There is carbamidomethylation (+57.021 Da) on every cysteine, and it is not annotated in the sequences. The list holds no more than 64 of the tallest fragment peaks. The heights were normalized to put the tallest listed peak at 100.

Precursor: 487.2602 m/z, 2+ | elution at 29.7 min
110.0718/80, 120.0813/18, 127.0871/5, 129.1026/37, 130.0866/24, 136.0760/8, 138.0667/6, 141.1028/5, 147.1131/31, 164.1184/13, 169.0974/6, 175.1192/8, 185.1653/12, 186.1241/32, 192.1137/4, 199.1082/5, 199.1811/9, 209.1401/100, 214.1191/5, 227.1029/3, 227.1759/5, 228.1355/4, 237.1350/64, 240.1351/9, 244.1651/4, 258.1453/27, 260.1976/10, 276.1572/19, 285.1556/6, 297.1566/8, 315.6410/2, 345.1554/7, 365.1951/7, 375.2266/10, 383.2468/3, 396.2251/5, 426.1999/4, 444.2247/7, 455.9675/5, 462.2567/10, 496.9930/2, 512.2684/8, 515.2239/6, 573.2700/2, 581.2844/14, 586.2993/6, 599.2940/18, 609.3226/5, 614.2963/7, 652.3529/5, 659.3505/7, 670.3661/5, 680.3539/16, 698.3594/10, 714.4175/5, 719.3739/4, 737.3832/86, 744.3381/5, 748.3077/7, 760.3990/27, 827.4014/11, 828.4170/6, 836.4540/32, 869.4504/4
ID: HVGAFSVEK (confidence 99%)
Explained intensity: 69% | From protein: Alsin (ALS2, Q96Q42) | Species: Homo sapiens | Residues the ladder does not order: none
Matched peaks: 110.07 [imm(H)] | 120.08 [imm(F)] | 129.10 [y1-H2O] | 130.09 [y1-NH3] | 147.11 [y1] | 209.14 [a2] | 228.14 [VGA internal] | 237.14 [b2] | 258.15 [y2-H2O] | 276.16 [y2] | 365.20 [b4] | 375.23 [y3] | 462.26 [y4] | 512.27 [b5] | 581.28 [b6-H2O] | 599.29 [b6] | 609.32 [y5] | 670.37 [a7] | 680.35 [y6] | 698.36 [b7] | 719.37 [y7-H2O] | 737.38 [y7] | 827.40 [b8] | 836.45 [y8]

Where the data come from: Origin (species): Homo sapiens. Spectra were acquired by HCD fragmentation.